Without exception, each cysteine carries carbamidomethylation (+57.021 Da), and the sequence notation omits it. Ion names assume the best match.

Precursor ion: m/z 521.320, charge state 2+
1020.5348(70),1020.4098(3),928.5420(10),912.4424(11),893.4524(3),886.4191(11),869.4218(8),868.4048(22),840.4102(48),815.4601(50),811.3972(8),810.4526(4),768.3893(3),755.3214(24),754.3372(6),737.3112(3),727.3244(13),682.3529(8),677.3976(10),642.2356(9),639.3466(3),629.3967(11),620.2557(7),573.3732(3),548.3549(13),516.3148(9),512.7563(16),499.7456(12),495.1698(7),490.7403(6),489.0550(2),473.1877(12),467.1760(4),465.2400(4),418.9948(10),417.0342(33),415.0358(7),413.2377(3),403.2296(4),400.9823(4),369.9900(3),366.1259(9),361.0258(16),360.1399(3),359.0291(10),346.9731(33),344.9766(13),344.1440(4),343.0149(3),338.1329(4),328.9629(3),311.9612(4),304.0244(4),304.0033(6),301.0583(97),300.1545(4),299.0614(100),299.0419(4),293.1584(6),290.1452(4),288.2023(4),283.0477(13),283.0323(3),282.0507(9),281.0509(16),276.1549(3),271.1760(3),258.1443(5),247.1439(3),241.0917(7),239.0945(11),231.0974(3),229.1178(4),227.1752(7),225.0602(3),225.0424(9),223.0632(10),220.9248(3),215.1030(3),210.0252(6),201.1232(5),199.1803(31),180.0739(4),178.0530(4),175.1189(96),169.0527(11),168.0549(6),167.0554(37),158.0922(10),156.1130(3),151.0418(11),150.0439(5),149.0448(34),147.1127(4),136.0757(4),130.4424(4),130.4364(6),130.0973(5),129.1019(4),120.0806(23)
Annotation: y1+ at 175.1189, y7+ at 815.4601, a2+ at 199.1803, y5+ at 629.3967, y1-NH3+ at 158.0922, y8+ at 928.5420, y4+ at 516.3148, b2+ at 227.1752, y3+ at 403.2296, y2+ at 290.1452, b4+ at 413.2377
Suggested sequence: LLGELLLDR, 0.98
Modified residues: none; Share of listed intensity explained: 19%; Bond coverage: 7 of 8; Residues the ladder does not order: G3-E4

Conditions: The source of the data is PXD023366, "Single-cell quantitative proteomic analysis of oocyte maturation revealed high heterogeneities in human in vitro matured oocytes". Species of origin: Homo sapiens. Conditions of this sample: material: oocyte (single cell); time: metaphase II; treatment: in vitro maturation. The digestion used trypsin. Instrument = Q Exactive HF; fragmentation = HCD.